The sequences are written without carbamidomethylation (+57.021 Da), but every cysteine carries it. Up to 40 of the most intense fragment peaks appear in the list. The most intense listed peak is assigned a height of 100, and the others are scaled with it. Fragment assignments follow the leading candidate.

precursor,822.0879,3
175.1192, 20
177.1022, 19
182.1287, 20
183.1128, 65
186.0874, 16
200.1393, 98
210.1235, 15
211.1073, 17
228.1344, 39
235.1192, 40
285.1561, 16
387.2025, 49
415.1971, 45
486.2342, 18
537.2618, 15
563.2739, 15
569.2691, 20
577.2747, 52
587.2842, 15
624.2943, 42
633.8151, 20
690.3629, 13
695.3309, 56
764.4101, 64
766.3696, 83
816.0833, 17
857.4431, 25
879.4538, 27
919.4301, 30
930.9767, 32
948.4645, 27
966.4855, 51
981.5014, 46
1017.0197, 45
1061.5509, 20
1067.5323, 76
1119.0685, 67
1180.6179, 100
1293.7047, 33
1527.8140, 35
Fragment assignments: 175.1192 y1 +R | 537.2618 y5 | 624.2943 y6 +S | 695.3309 y7 +A | 766.3696 y8 +A | 879.4538 y9 +L | 966.4855 y10 +S | 1067.5323 y11 +T | 1180.6179 y12 +L | 1293.7047 y13 +I | 1527.8140 y15 +PH | 764.4101 y15(2+) | 857.4431 y17(2+) +GE | 930.9767 y18(2+) +F | 981.5014 y19(2+) +T | 1017.0197 y20(2+) +A | 1119.0685 y22(2+) +GF | 228.1344 b2 +QV | 285.1561 b3 +G | 210.1235 b2-18 | 211.1073 b2-17 | 415.1971 b4-17 | 486.2342 b5-17 | 587.2842 b6-17 | 919.4301 b9-18 | 577.2747 b11-18(2+) | 633.8151 b12-18(2+) | 690.3629 b13-18(2+) | 200.1393 a2 | 816.0833 p-18(3+) | 235.1192 internal PH
Proposed sequence: QVGFATFGEPHILTSLAASSSSTR (confidence 99%)
Modified residues: none
Calculated monoisotopic mass: 2463.2394 Da
Source protein: Vanadium-dependent bromoperoxidase (vBPO, D8LTP5)
Residues: 345-368
Protein's organism: Ectocarpus siliculosus

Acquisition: Derived from Ectocarpus siliculosus. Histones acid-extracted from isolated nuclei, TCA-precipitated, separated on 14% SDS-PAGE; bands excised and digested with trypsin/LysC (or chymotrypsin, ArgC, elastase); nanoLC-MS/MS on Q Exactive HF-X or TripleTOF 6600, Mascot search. Digestion protease: trypsin. Acquisition: HCD on Q Exactive HF-X.